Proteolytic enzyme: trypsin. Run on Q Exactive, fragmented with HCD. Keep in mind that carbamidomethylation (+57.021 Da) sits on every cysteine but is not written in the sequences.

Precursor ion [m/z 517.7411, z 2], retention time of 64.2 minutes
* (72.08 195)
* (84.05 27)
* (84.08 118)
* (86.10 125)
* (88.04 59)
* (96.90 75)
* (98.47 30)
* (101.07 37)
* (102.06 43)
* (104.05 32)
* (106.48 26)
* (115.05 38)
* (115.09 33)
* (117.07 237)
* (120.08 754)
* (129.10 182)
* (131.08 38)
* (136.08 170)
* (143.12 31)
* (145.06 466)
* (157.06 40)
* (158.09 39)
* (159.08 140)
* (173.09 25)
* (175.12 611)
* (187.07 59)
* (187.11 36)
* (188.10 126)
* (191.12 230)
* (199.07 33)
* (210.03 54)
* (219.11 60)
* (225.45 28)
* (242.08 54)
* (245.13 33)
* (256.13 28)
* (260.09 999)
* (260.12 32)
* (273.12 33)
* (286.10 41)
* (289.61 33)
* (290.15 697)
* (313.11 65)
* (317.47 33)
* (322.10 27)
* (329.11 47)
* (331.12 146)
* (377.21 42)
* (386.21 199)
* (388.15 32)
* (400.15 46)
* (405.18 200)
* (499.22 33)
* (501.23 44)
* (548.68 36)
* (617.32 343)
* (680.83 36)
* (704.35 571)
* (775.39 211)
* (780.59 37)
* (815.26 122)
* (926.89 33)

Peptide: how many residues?
10 amino acid residues.

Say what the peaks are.
175.12 y1 +R | 290.15 y2 +D | 405.18 y3 +D | 617.32 y5 +VL | 704.35 y6 +S | 775.39 y7 +A | 145.06 b2 +SG | 260.09 b3 +D | 331.12 b4 +A | 158.09 y1-17 | 273.12 y2-17 | 388.15 y3-17 | 501.23 y4-17 | 242.08 b3-18 | 313.11 b4-18 | 400.15 b5-18 | 499.22 b6-18 | 117.07 a2 | 131.08 internal AS-28 | 159.08 internal AS | 187.07 internal DA | 187.11 internal SV | 72.08 immonium V | 86.10 immonium L/I | 88.04 immonium D

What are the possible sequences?
* SGDASVLDDR (prob. 99%)

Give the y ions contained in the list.
y1, y2, y3, y5, y6 and y7.

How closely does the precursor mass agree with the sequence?
Calculated m/z: 517.7411; error: 0.0 ppm.

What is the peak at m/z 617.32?
That's y5 at m/z 617.32, in other words the last 5 residues (VLDDR), charge 1+.

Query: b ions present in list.
b2, b3 and b4.